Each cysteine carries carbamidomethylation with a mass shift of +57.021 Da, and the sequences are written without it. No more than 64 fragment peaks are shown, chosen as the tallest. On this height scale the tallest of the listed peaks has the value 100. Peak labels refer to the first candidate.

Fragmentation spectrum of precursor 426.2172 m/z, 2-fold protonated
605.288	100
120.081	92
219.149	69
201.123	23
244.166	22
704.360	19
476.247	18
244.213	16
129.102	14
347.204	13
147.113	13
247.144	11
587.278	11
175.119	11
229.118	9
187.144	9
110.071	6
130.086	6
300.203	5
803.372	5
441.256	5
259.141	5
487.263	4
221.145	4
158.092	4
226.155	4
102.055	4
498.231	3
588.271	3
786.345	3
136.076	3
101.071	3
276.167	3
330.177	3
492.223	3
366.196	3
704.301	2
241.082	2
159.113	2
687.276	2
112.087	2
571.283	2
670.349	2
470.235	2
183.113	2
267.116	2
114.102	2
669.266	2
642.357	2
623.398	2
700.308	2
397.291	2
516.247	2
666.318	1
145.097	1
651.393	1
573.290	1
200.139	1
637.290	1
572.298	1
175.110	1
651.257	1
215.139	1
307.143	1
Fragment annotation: 175.119 is y1 +R, 276.167 is y2 +T, 347.204 is y3 +A, 476.247 is y4 +E, 605.288 is y5 +E, 704.360 is y6 +V, 247.144 is b2 +FV, 158.092 is y1-NH3, 259.141 is y2-NH3, 330.177 is y3-NH3, 587.278 is y5-H2O, 219.149 is a2, 201.123 is internal VE-CO, 229.118 is internal VE, 102.055 is imm. E, 112.087 is imm. R-NH3, 120.081 is imm. F
Assignment: FVEEATR (confident)
Formula: C37H58N10O13 | Intensity explained: 69% | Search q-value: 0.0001 | Source protein: Serine protease inhibitor, putative (EHI_119330, C4M4Y1) | Organism: Entamoeba histolytica | Observed mass: 850.420 Da | Residues whose order the peaks leave open: none

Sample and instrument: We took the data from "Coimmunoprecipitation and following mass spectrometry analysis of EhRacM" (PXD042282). This sample is of Entamoeba histolytica HM-1:IMSS origin. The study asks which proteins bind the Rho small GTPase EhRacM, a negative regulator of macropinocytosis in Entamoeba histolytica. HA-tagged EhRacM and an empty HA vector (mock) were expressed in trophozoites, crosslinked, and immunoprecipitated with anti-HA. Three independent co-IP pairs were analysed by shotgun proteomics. Sample details: strain: HM-1:IMSS; material: trophozoites; genotype: empty vector (pEhEx-HA mock); treatment: DSP crosslinking; medium: BIS medium; extract: anti-HA co-immunoprecipitation eluate. Enzyme used for proteolysis: trypsin. Mass spectrometer used: Orbitrap Fusion Lumos.